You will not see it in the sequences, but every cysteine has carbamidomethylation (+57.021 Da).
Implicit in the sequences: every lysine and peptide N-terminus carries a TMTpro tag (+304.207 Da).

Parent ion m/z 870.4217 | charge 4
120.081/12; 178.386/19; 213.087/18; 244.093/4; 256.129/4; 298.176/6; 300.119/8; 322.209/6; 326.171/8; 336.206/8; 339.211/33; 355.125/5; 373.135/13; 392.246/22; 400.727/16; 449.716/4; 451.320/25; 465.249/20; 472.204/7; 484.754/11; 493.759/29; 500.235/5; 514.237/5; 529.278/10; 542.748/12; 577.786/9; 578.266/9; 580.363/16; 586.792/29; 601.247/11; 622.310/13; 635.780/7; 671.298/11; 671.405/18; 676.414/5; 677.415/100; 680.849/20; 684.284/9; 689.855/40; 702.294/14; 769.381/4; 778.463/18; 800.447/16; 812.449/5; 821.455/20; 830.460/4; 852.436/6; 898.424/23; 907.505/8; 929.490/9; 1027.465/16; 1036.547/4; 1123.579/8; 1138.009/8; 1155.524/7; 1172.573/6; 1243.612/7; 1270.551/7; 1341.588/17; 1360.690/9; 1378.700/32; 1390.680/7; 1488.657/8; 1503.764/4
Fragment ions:
451.320 → y1
580.363 → y2
677.415 → y3
339.211 → y3²⁺
778.463 → y4
907.505 → y5
1036.547 → y6
1123.579 → y7
1378.700 → y10
689.855 → y10²⁺
852.436 → y13²⁺
392.246 → b1
769.381 → b4
898.424 → b5
1027.465 → b6
1155.524 → b8
1270.551 → b9
1341.588 → b10
1488.657 → b11
1360.690 → y10-H2O
680.849 → y10-H2O²⁺
671.405 → b4-H3PO4
800.447 → b5-H3PO4
929.490 → b6-H3PO4
1172.573 → b9-H3PO4
1243.612 → b10-H3PO4
1390.680 → b11-H3PO4
1503.764 → b12-H3PO4
213.087 → internal-PD
244.093 → internal-GAD
256.129 → internal-PGT
300.119 → internal-SPD
326.171 → internal-PDI
373.135 → internal-EGAD
472.204 → internal-PGTSE
601.247 → internal-PGTSEE
120.081 → Imm-F
First choice: SPS[Phospho]LEEGADAFISSPDIPGTSEETPEK
Match confidence: 70%
Other contenders: S[Phospho]PSLEEGADAFISSPDIPGTSEETPEK, 25%
The doubt is over which residue is modified.

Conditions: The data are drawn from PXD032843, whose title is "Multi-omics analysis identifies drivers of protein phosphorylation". The material is from Mus musculus. Experimental condition: strain: Collaborative Cross strains (mixed in multiplex); material: kidney; treatment: fasted 6 hours; extract: Fe-NTA phosphopeptide enrichment; multiplexed samples: male and female mice of 58 Collaborative Cross strains plus pooled reference. Peptides were generated by digestion with trypsin. For these spectra the fragmentation method was HCD.